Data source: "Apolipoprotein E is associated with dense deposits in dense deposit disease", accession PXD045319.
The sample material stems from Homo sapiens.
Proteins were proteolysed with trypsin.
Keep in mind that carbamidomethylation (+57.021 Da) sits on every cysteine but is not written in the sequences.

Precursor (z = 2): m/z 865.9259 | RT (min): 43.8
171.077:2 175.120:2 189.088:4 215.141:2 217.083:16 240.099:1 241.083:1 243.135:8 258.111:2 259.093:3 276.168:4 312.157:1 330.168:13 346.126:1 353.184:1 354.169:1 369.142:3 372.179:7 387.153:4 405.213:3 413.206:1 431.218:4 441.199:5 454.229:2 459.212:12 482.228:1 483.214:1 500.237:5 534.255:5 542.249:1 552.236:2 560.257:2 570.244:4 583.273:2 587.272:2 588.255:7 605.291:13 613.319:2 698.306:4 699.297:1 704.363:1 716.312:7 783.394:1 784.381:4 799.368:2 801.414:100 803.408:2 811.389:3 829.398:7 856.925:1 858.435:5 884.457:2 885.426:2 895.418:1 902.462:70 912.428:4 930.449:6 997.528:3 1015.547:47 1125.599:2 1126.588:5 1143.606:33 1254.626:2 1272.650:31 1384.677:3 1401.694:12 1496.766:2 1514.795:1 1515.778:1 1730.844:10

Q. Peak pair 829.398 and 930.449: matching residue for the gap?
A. Subtraction gives 101.051, which matches the residue mass of threonine (T) (101.048).

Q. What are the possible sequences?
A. SELEEQLTPVAEETR, near certain, 99%

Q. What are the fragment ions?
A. 175.120 is y1, 189.088 is a2, 215.141 is internal-LT, 217.083 is b2, 240.099 is internal-EQ-18, 241.083 is internal-EE-18, 243.135 is internal-EL, 258.111 is internal-EQ, 259.093 is internal-EE, 276.168 is y2, 312.157 is b3-18, 330.168 is b3, 354.169 is internal-ELE-18, 369.142 is internal-EEQ-18, 372.179 is internal-ELE, 387.153 is internal-EEQ, 405.213 is y3, 431.218 is a4, 441.199 is b4-18, 459.212 is b4, 500.237 is internal-LEEQ, 534.255 is y4, 560.257 is a5, 570.244 is b5-18, 588.255 is b5, 605.291 is y5, 698.306 is b6-18, 704.363 is y6, 716.312 is b6, 784.381 is y7-17, 801.414 is y7, 811.389 is b7-18, 829.398 is b7, 856.925 is p-18(2+), 884.457 is y8-18, 902.462 is y8, 912.428 is b8-18, 930.449 is b8, 997.528 is y9-18, 1015.547 is y9, 1125.599 is y10-18, 1126.588 is y10-17, 1143.606 is y10, 1272.650 is y11, 1384.677 is y12-17, 1401.694 is y12, 1496.766 is y13-18, 1730.844 is p

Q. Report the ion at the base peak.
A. m/z 801.414 = y7; the last 7 residues (PVAEETR), charge 1+.

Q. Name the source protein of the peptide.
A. Apolipoprotein E (APOE, P02649), residues 94 to 108.